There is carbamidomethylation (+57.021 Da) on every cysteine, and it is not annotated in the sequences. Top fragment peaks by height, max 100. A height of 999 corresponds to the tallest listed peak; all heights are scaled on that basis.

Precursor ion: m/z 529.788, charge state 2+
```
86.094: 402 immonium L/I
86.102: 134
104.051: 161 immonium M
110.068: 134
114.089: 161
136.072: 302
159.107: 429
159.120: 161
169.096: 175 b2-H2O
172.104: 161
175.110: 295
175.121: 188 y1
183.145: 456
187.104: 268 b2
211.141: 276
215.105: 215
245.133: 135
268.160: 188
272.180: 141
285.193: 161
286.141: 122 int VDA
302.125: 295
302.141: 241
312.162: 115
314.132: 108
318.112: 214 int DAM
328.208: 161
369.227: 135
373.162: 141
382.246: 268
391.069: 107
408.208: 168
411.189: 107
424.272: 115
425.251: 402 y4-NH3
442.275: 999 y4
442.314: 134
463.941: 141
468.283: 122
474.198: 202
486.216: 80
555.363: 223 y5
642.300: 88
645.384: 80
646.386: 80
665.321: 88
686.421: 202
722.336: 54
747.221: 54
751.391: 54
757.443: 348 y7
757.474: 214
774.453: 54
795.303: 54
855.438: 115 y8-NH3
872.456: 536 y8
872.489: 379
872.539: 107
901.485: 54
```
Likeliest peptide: SVDAMIPIGR (confident, 99%)
Modifications: none | Share of listed intensity explained: 35% | Residues whose order the peaks leave open: S1-V2, A4-M5, P7-G9

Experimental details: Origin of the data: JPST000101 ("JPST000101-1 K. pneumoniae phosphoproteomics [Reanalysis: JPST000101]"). Material from Klebsiella pneumoniae was analysed. Phosphoproteomics of bacteria using a phosphopeptide enrichment protocol designed to identify over 1000 phosphopeptides from a single bacterial sample, used to define serine/threonine phosphorylation motifs. Recorded for this sample: extract: phosphopeptide enrichment. Proteins were digested with trypsin. The experiment used TripleTOF 5600 as its mass spectrometer.